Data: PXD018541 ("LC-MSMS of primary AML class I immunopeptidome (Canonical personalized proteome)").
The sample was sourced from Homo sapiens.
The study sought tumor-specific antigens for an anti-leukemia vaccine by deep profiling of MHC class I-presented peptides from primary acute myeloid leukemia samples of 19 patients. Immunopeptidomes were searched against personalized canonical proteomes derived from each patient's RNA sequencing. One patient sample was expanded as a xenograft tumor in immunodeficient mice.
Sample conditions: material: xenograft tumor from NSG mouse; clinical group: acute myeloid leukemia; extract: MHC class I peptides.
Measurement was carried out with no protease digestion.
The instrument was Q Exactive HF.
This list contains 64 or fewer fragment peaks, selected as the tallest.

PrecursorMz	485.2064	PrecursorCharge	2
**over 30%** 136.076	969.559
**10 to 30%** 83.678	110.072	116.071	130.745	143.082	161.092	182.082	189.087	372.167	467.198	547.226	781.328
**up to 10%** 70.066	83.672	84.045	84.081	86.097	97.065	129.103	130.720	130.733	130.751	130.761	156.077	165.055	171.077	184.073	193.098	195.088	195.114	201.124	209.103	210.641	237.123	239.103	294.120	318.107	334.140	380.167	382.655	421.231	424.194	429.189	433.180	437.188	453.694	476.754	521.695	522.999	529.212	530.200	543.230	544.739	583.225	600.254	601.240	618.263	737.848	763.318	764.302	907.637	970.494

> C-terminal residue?
The residue is tyrosine (Y).

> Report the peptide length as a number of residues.
9 amino acid residues.

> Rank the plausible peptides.
STYAHGNGY 99%

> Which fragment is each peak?
182.082 = y1; 239.103 = y2; 547.226 = y5; 618.263 = y6; 781.328 = y7; 189.087 = b2; 530.200 = y5-NH3; 601.240 = y6-NH3; 764.302 = y7-NH3; 382.655 = y7-NH3 2+; 433.180 = y8-NH3 2+; 171.077 = b2-H2O; 334.140 = b3-H2O; 161.092 = a2; 372.167 = internal-YAH; 380.167 = internal-AHGN; 429.189 = internal-YAHG; 110.072 = imm(H); 136.076 = imm(Y)

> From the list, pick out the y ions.
y1, y2, y5, y6 and y7.

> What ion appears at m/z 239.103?
m/z 239.103, ion y2, the last 2 residues (GY), charge 1+.